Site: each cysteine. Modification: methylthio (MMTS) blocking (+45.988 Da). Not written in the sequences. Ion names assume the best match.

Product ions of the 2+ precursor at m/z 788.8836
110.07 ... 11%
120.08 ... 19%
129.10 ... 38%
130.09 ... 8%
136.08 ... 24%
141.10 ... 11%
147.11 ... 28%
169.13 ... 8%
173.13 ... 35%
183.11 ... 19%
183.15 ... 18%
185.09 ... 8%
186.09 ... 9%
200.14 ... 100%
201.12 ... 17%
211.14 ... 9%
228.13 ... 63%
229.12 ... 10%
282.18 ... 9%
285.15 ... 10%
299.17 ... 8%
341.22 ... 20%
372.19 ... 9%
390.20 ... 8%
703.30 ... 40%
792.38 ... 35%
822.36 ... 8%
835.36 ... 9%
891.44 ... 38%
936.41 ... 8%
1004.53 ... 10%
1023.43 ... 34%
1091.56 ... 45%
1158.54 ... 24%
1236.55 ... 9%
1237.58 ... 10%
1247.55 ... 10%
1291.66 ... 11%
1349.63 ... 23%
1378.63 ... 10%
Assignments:
ion	m/z
a2	200.14
b2	228.13
y5-H2O	703.30
y1-H2O	129.10
y9	1023.43
y1	147.11
y12	1349.63
b3	341.22
y3-H2O	372.19
y11	1236.55
y3	390.20
y8	936.41
y6	822.36
y1-NH3	130.09
Match: NILNVSGGTW[+15.9949]EENK (70%)

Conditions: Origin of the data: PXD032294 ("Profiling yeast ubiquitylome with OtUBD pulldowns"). Source species: Saccharomyces cerevisiae. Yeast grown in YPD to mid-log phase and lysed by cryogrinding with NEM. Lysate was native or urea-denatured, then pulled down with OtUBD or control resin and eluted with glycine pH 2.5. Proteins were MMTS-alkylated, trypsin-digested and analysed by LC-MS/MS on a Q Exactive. Conditions of this sample: material: whole cell lysate, affinity pulldown eluate; medium: YPD; time: mid-exponential phase. The digesting enzyme was trypsin. Analysis was carried out on Q Exactive.